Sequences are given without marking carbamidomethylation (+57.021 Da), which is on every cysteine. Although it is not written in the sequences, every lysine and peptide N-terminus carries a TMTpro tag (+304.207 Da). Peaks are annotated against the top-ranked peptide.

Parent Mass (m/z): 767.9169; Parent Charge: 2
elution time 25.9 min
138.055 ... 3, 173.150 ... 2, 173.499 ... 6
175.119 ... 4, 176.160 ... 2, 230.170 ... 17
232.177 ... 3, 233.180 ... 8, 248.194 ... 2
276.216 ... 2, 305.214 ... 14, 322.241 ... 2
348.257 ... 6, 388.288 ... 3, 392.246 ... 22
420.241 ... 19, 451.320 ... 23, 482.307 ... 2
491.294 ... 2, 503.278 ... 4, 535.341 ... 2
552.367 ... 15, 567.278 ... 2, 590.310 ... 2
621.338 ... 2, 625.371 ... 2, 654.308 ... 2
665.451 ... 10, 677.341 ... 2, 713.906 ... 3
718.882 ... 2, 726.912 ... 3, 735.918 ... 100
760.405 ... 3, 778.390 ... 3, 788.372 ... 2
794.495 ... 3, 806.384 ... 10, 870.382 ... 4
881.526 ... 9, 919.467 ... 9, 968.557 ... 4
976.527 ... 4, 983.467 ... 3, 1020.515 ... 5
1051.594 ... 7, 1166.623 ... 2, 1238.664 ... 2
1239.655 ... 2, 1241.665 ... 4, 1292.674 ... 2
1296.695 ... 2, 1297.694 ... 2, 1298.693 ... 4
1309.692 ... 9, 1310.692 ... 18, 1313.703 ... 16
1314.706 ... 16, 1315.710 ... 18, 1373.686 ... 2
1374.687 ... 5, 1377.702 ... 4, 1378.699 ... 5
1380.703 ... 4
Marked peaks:
* 451.320 = y1
* 552.367 = y2
* 665.451 = y3
* 794.495 = y4
* 881.526 = y5
* 968.557 = y6
* 420.241 = b1
* 567.278 = b2
* 654.308 = b3
* 870.382 = b5
* 983.467 = b6
* 535.341 = y2-NH3
* 1051.594 = y7-CH4SO
* 503.278 = b2-CH4SO
* 590.310 = b3-CH4SO
* 677.341 = b4-CH4SO
* 806.384 = b5-CH4SO
* 919.467 = b6-CH4SO
* 1020.515 = b7-CH4SO
* 392.246 = a1
* 735.918 = precursor-CH4SO 2+
* 305.214 = tag ion
Best match: DM[Oxidation]SSELTK (confident, 99%)
Calculated monoisotopic mass: 1533.8206 Da | Matched intensity: 57% | Cleavages seen: 7 of 7 | Taxon: Rattus norvegicus | Order taken from the database: none

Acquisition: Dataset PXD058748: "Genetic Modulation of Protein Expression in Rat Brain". Organism(s): Rattus norvegicus. Protein cleavage by trypsin. Peptides were fragmented with HCD and the spectra were recorded on Orbitrap Fusion.